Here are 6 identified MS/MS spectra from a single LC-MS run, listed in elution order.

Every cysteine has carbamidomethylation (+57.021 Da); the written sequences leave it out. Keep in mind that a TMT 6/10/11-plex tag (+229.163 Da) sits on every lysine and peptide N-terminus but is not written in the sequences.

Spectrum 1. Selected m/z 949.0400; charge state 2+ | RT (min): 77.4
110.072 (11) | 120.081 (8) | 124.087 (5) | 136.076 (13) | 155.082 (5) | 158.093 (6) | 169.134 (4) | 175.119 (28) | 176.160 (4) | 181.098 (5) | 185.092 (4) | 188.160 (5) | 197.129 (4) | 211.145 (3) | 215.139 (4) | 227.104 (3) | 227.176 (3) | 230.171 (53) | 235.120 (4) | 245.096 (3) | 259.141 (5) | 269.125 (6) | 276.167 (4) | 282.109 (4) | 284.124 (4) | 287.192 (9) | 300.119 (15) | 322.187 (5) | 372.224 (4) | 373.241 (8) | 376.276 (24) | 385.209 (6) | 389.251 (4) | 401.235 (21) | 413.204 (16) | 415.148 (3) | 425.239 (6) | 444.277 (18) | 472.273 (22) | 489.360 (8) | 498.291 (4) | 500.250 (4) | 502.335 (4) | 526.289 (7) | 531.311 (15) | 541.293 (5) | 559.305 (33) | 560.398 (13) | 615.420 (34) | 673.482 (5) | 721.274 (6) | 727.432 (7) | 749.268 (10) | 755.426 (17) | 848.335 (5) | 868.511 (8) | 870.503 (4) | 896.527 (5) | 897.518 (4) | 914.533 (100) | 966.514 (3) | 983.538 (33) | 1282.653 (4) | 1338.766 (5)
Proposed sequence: GNASPVLDPSDLILTR - 99%
Monoisotopic mass: 1896.0519 Da; Precursor mass error: +7.1 ppm; Neutral mass: 1896.065 Da; Residues the ladder does not order: P5-V6, P9-D11
Identified fragments:
110.072 (11) unknown | 120.081 (8) unknown | 124.087 (5) unknown | 136.076 (13) unknown | 155.082 (5) unknown | 158.093 (6) y1-NH3+ | 169.134 (4) PV-CO internal | 175.119 (28) y1+ | 176.160 (4) unknown | 181.098 (5) unknown | 185.092 (4) SP internal | 188.160 (5) unknown | 197.129 (4) PV internal | 211.145 (3) unknown | 215.139 (4) LT internal | 227.104 (3) unknown | 227.176 (3) LI internal | 230.171 (53) whole tag | 235.120 (4) unknown | 245.096 (3) unknown | 259.141 (5) y2-NH3+ | 269.125 (6) unknown | 276.167 (4) y2+ | 282.109 (4) DPS-H2O internal | 284.124 (4) unknown | 287.192 (9) b1+ | 300.119 (15) DPS internal | 322.187 (5) unknown | 372.224 (4) y3-NH3+ | 373.241 (8) a2+ | 376.276 (24) unknown | 385.209 (6) unknown | 389.251 (4) y3+ | 401.235 (21) b2+ | 413.204 (16) LDPS internal | 415.148 (3) DPSD internal | 425.239 (6) PVLD internal | 444.277 (18) a3+ | 472.273 (22) b3+ | 489.360 (8) unknown | 498.291 (4) unknown | 500.250 (4) unknown | 502.335 (4) y4+ | 526.289 (7) PSDLI internal | 531.311 (15) a4+ | 541.293 (5) b4-H2O+ | 559.305 (33) b4+ | 560.398 (13) unknown | 615.420 (34) y5+ | 673.482 (5) unknown | 721.274 (6) unknown | 727.432 (7) a6+ | 749.268 (10) unknown | 755.426 (17) b6+ | 848.335 (5) unknown | 868.511 (8) b7+ | 870.503 (4) unknown | 896.527 (5) y8-H2O+ | 897.518 (4) unknown | 914.533 (100) y8+ | 966.514 (3) b8-NH3+ | 983.538 (33) b8+ | 1282.653 (4) b11+ | 1338.766 (5) y12+

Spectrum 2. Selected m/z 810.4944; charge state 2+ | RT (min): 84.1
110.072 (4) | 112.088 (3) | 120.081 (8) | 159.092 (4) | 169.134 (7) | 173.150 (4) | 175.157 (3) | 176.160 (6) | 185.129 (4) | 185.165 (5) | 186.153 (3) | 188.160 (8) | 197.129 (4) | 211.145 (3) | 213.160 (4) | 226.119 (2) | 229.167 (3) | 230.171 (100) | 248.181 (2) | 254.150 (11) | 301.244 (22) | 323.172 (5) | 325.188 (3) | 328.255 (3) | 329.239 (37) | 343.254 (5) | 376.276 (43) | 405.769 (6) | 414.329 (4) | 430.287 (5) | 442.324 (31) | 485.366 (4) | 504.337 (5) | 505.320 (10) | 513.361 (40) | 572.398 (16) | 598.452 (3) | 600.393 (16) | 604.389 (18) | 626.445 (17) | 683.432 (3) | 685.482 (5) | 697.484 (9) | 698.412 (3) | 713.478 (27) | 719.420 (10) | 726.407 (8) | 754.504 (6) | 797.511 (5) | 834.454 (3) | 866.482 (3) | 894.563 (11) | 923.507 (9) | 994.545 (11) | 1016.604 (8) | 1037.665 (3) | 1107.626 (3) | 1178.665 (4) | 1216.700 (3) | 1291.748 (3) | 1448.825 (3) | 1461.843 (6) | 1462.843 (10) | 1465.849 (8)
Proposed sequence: VLALAGFDVEK - 99%
Monoisotopic mass: 1618.9700 Da; Precursor mass error: +2.6 ppm; Neutral mass: 1618.974 Da; Residues the ladder does not order: none
Identified fragments:
110.072 (4) unknown | 112.088 (3) unknown | 120.081 (8) Imm-F | 159.092 (4) unknown | 169.134 (7) unknown | 173.150 (4) unknown | 175.157 (3) unknown | 176.160 (6) unknown | 185.129 (4) LA internal | 185.165 (5) unknown | 186.153 (3) unknown | 188.160 (8) unknown | 197.129 (4) unknown | 211.145 (3) unknown | 213.160 (4) unknown | 226.119 (2) unknown | 229.167 (3) unknown | 230.171 (100) whole tag | 248.181 (2) unknown | 254.150 (11) unknown | 301.244 (22) a1+ | 323.172 (5) unknown | 325.188 (3) unknown | 328.255 (3) unknown | 329.239 (37) b1+ | 343.254 (5) unknown | 376.276 (43) y1+ | 405.769 (6) unknown | 414.329 (4) a2+ | 430.287 (5) unknown | 442.324 (31) b2+ | 485.366 (4) a3+ | 504.337 (5) unknown | 505.320 (10) y2+ | 513.361 (40) b3+ | 572.398 (16) unknown | 598.452 (3) a4+ | 600.393 (16) unknown | 604.389 (18) y3+ | 626.445 (17) b4+ | 683.432 (3) unknown | 685.482 (5) unknown | 697.484 (9) b5+ | 698.412 (3) unknown | 713.478 (27) unknown | 719.420 (10) y4+ | 726.407 (8) unknown | 754.504 (6) b6+ | 797.511 (5) unknown | 834.454 (3) unknown | 866.482 (3) y5+ | 894.563 (11) unknown | 923.507 (9) y6+ | 994.545 (11) y7+ | 1016.604 (8) b8+ | 1037.665 (3) unknown | 1107.626 (3) y8+ | 1178.665 (4) y9+ | 1216.700 (3) unknown | 1291.748 (3) y10+ | 1448.825 (3) unknown | 1461.843 (6) unknown | 1462.843 (10) unknown | 1465.849 (8) unknown

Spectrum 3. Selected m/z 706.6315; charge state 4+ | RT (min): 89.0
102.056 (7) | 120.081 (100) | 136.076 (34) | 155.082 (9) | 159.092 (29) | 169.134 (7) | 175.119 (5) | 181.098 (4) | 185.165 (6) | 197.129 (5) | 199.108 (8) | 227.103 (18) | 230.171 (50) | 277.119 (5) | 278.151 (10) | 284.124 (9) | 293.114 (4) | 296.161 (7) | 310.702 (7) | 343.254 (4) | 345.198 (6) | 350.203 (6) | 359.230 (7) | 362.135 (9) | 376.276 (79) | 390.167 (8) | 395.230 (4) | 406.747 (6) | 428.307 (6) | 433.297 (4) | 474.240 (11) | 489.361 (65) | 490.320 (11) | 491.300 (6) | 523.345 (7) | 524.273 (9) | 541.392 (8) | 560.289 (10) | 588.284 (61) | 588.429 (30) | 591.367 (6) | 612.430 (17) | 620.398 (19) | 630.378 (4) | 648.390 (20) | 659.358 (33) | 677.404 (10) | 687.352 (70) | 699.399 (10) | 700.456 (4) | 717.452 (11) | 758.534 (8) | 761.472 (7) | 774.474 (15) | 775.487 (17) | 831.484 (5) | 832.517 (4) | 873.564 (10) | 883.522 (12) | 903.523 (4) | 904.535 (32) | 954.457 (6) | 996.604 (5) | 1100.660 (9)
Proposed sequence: DENVPPTVEFGPEYFDGLVIK - 90%
Monoisotopic mass: 2822.4784 Da; Precursor mass error: +6.5 ppm; Neutral mass: 2822.497 Da; Residues the ladder does not order: P5-F15, G17-L18
Identified fragments:
102.056 (7) Imm-E | 120.081 (100) Imm-F | 136.076 (34) Imm-Y | 155.082 (9) GP internal | 159.092 (29) unknown | 169.134 (7) VP-CO internal | 175.119 (5) unknown | 181.098 (4) PT-H2O internal | 185.165 (6) unknown | 197.129 (5) VP internal | 199.108 (8) PT internal | 227.103 (18) PE internal | 230.171 (50) whole tag | 277.119 (5) EF internal | 278.151 (10) PPT-H2O internal | 284.124 (9) GPE internal | 293.114 (4) EY internal | 296.161 (7) PPT internal | 310.702 (7) unknown | 343.254 (4) unknown | 345.198 (6) b1+ | 350.203 (6) unknown | 359.230 (7) unknown | 362.135 (9) unknown | 376.276 (79) y1+ | 390.167 (8) PEY internal | 395.230 (4) VPPT internal | 406.747 (6) unknown | 428.307 (6) unknown | 433.297 (4) unknown | 474.240 (11) b2+ | 489.361 (65) y2+ | 490.320 (11) unknown | 491.300 (6) unknown | 523.345 (7) unknown | 524.273 (9) PPTVE internal | 541.392 (8) unknown | 560.289 (10) a3+ | 588.284 (61) b3+ | 588.429 (30) y3+ | 591.367 (6) unknown | 612.430 (17) unknown | 620.398 (19) unknown | 630.378 (4) unknown | 648.390 (20) unknown | 659.358 (33) a4+ | 677.404 (10) unknown | 687.352 (70) b4+ | 699.399 (10) unknown | 700.456 (4) unknown | 717.452 (11) unknown | 758.534 (8) y5+ | 761.472 (7) unknown | 774.474 (15) unknown | 775.487 (17) unknown | 831.484 (5) unknown | 832.517 (4) unknown | 873.564 (10) y6+ | 883.522 (12) unknown | 903.523 (4) unknown | 904.535 (32) unknown | 954.457 (6) unknown | 996.604 (5) unknown | 1100.660 (9) unknown

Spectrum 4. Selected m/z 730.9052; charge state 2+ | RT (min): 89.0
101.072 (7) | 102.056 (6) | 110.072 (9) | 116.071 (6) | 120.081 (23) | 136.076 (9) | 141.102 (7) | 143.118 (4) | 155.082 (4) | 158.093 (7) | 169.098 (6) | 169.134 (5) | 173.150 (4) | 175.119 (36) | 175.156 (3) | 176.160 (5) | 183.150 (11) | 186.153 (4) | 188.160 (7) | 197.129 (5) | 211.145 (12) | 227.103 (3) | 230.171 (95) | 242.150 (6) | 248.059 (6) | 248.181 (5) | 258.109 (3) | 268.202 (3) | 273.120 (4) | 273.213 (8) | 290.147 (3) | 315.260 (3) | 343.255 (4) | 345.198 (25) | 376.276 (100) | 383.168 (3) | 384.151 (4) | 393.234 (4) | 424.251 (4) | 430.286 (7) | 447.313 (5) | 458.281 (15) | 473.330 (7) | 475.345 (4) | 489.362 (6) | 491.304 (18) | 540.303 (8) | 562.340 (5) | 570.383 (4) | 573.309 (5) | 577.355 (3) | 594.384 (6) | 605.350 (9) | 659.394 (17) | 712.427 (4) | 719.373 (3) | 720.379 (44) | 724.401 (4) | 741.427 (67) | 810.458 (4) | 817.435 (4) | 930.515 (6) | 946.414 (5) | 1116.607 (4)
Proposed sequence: DLFDPIIQDR - 99%
Monoisotopic mass: 1459.7874 Da; Precursor mass error: +5.8 ppm; Neutral mass: 1459.796 Da; Residues the ladder does not order: I7-Q8
Identified fragments:
101.072 (7) Imm-Q | 102.056 (6) unknown | 110.072 (9) unknown | 116.071 (6) unknown | 120.081 (23) Imm-F | 136.076 (9) unknown | 141.102 (7) unknown | 143.118 (4) unknown | 155.082 (4) unknown | 158.093 (7) y1-NH3+ | 169.098 (6) unknown | 169.134 (5) unknown | 173.150 (4) unknown | 175.119 (36) y1+ | 175.156 (3) unknown | 176.160 (5) unknown | 183.150 (11) unknown | 186.153 (4) unknown | 188.160 (7) unknown | 197.129 (5) unknown | 211.145 (12) unknown | 227.103 (3) unknown | 230.171 (95) whole tag | 242.150 (6) unknown | 248.059 (6) unknown | 248.181 (5) unknown | 258.109 (3) unknown | 268.202 (3) unknown | 273.120 (4) y2-NH3+ | 273.213 (8) unknown | 290.147 (3) y2+ | 315.260 (3) unknown | 343.255 (4) unknown | 345.198 (25) b1+ | 376.276 (100) unknown | 383.168 (3) unknown | 384.151 (4) unknown | 393.234 (4) unknown | 424.251 (4) unknown | 430.286 (7) a2+ | 447.313 (5) unknown | 458.281 (15) b2+ | 473.330 (7) unknown | 475.345 (4) unknown | 489.362 (6) unknown | 491.304 (18) unknown | 540.303 (8) unknown | 562.340 (5) unknown | 570.383 (4) unknown | 573.309 (5) unknown | 577.355 (3) a3+ | 594.384 (6) unknown | 605.350 (9) b3+ | 659.394 (17) unknown | 712.427 (4) unknown | 719.373 (3) unknown | 720.379 (44) b4+ | 724.401 (4) y6-NH3+ | 741.427 (67) y6+ | 810.458 (4) unknown | 817.435 (4) b5+ | 930.515 (6) b6+ | 946.414 (5) unknown | 1116.607 (4) y9+

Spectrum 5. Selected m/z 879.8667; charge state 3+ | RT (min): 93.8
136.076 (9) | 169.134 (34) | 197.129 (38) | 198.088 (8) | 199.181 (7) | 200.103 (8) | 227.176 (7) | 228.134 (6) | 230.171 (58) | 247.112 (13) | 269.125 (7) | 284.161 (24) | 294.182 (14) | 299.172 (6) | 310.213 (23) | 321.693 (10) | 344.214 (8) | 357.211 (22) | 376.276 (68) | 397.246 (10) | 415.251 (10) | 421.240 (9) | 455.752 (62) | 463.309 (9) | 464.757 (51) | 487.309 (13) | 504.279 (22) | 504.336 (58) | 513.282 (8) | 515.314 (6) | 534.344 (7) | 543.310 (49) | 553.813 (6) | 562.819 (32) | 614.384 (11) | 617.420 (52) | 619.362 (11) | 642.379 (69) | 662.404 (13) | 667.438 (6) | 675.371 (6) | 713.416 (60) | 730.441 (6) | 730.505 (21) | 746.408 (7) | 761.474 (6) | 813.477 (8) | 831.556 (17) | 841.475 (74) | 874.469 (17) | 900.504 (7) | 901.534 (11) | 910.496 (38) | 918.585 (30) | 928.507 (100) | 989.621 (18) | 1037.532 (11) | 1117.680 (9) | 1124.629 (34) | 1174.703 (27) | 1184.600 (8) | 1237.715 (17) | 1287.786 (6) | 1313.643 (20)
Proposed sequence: NAQVAQSPVLLLGGAASTLLQK - 99%
Monoisotopic mass: 2636.5631 Da; Precursor mass error: +5.8 ppm; Neutral mass: 2636.578 Da; Residues the ladder does not order: P8-V9, G14-A15
Identified fragments:
136.076 (9) unknown | 169.134 (34) PV-CO internal | 197.129 (38) PV internal | 198.088 (8) unknown | 199.181 (7) LL-CO internal | 200.103 (8) AQ internal | 227.176 (7) LL internal | 228.134 (6) QV internal | 230.171 (58) whole tag | 247.112 (13) unknown | 269.125 (7) unknown | 284.161 (24) SPV internal | 294.182 (14) unknown | 299.172 (6) AQV internal | 310.213 (23) PVL internal | 321.693 (10) unknown | 344.214 (8) b1+ | 357.211 (22) unknown | 376.276 (68) y1+ | 397.246 (10) SPVL internal | 415.251 (10) b2+ | 421.240 (9) unknown | 455.752 (62) unknown | 463.309 (9) unknown | 464.757 (51) unknown | 487.309 (13) y2-NH3+ | 504.279 (22) unknown | 504.336 (58) y2+ | 513.282 (8) unknown | 515.314 (6) a3+ | 534.344 (7) unknown | 543.310 (49) b3+ | 553.813 (6) unknown | 562.819 (32) unknown | 614.384 (11) a4+ | 617.420 (52) y3+ | 619.362 (11) unknown | 642.379 (69) b4+ | 662.404 (13) unknown | 667.438 (6) unknown | 675.371 (6) unknown | 713.416 (60) b5+ | 730.441 (6) unknown | 730.505 (21) y4+ | 746.408 (7) unknown | 761.474 (6) unknown | 813.477 (8) a6+ | 831.556 (17) y5+ | 841.475 (74) b6+ | 874.469 (17) unknown | 900.504 (7) unknown | 901.534 (11) unknown | 910.496 (38) b7-H2O+ | 918.585 (30) y6+ | 928.507 (100) b7+ | 989.621 (18) y7+ | 1037.532 (11) unknown | 1117.680 (9) y9+ | 1124.629 (34) b9+ | 1174.703 (27) y10+ | 1184.600 (8) unknown | 1237.715 (17) b10+ | 1287.786 (6) y11+ | 1313.643 (20) unknown

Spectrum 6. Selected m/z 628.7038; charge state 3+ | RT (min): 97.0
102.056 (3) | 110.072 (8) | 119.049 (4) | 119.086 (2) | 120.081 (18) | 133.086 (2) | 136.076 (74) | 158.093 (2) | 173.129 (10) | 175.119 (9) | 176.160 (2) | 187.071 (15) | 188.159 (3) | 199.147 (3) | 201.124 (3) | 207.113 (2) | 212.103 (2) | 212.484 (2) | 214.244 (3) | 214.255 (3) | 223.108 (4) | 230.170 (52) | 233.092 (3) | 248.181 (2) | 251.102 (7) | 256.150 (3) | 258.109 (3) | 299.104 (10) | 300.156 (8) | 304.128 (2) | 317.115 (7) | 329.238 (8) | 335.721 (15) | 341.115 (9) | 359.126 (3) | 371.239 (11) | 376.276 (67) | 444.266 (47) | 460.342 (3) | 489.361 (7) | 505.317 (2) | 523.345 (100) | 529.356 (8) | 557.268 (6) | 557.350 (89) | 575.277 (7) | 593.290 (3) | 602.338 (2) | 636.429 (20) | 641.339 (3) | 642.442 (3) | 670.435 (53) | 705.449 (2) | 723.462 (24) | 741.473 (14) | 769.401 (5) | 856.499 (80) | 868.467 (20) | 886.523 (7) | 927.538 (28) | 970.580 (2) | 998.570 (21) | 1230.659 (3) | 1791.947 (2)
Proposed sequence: VDIIADAAYSIFK - 99%
Monoisotopic mass: 1883.0810 Da; Precursor mass error: +4.5 ppm; Neutral mass: 1883.090 Da; Residues the ladder does not order: none
Identified fragments:
102.056 (3) unknown | 110.072 (8) unknown | 119.049 (4) unknown | 119.086 (2) unknown | 120.081 (18) Imm-F | 133.086 (2) unknown | 136.076 (74) Imm-Y | 158.093 (2) unknown | 173.129 (10) SI-CO internal | 175.119 (9) unknown | 176.160 (2) unknown | 187.071 (15) AD internal | 188.159 (3) unknown | 199.147 (3) unknown | 201.124 (3) SI internal | 207.113 (2) unknown | 212.103 (2) unknown | 212.484 (2) unknown | 214.244 (3) unknown | 214.255 (3) unknown | 223.108 (4) YS-CO internal | 230.170 (52) whole tag | 233.092 (3) YS-H2O internal | 248.181 (2) unknown | 251.102 (7) YS internal | 256.150 (3) unknown | 258.109 (3) ADA internal | 299.104 (10) unknown | 300.156 (8) IAD internal | 304.128 (2) unknown | 317.115 (7) unknown | 329.238 (8) b1+ | 335.721 (15) unknown | 341.115 (9) unknown | 359.126 (3) unknown | 371.239 (11) unknown | 376.276 (67) y1+ | 444.266 (47) b2+ | 460.342 (3) unknown | 489.361 (7) unknown | 505.317 (2) unknown | 523.345 (100) y2+ | 529.356 (8) a3+ | 557.268 (6) unknown | 557.350 (89) b3+ | 575.277 (7) unknown | 593.290 (3) unknown | 602.338 (2) unknown | 636.429 (20) y3+ | 641.339 (3) unknown | 642.442 (3) a4+ | 670.435 (53) b4+ | 705.449 (2) y4-H2O+ | 723.462 (24) y4+ | 741.473 (14) b5+ | 769.401 (5) unknown | 856.499 (80) b6+ | 868.467 (20) unknown | 886.523 (7) y5+ | 927.538 (28) b7+ | 970.580 (2) a8+ | 998.570 (21) b8+ | 1230.659 (3) b10-H2O+ | 1791.947 (2) unknown

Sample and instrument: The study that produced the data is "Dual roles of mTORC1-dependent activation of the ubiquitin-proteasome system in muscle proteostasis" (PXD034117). The sample material stems from Mus musculus. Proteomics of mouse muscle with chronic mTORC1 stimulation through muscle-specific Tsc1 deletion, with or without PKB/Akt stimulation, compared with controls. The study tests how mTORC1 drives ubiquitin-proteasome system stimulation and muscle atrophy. Sample details: material: skeletal muscle. The protease used was trypsin. Analysis was carried out on Q Exactive HF.